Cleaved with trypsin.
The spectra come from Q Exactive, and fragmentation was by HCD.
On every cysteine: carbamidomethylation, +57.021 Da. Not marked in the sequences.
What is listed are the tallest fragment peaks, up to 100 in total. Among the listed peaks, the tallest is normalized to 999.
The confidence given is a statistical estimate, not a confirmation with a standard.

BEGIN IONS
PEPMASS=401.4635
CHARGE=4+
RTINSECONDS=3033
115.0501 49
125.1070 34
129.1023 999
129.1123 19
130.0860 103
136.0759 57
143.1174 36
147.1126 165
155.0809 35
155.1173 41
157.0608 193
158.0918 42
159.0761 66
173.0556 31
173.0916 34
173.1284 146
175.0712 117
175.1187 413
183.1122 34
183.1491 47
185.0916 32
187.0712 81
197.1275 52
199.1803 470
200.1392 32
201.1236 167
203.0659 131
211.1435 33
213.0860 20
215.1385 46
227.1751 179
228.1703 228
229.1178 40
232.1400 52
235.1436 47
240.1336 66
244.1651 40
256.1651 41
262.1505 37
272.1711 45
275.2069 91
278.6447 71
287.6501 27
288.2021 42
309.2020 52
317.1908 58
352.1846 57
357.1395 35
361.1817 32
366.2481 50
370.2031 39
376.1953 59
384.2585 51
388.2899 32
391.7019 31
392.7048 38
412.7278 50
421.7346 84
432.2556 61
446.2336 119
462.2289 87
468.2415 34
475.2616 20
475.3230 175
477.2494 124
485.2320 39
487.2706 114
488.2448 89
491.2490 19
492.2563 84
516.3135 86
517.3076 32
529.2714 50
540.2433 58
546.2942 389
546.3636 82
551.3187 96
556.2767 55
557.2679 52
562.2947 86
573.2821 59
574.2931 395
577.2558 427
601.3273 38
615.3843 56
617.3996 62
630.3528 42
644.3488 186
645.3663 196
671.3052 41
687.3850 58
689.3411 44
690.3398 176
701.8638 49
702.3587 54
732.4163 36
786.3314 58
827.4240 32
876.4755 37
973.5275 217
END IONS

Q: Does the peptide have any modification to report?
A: No, none.

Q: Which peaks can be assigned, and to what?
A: 129.1023 is y1-H2O | 130.0860 is y1-NH3 | 147.1126 is y1 | 173.1284 is a2 | 183.1122 is b2-H2O | 201.1236 is b2 | 275.2069 is y2 | 309.2020 is y6++ | 388.2899 is y3 | 468.2415 is y14+++ | 475.3230 is y4 | 487.2706 is y10++ | 546.3636 is y5 | 551.3187 is y11++ | 617.3996 is y6 | 644.3488 is y13++ | 701.8638 is y14++ | 732.4163 is y7 | 876.4755 is y9 | 973.5275 is y10

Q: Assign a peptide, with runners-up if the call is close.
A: LSDGEKPGSDAASLKK
Confidence in the match: high
Another precursor seems to contribute: ILDTEGR (2+), giving 175.1187 is y1 | 227.1751 is b2 | 232.1400 is y2 | 361.1817 is y3 | 462.2289 is y4 | 577.2558 is y5 | 690.3398 is y6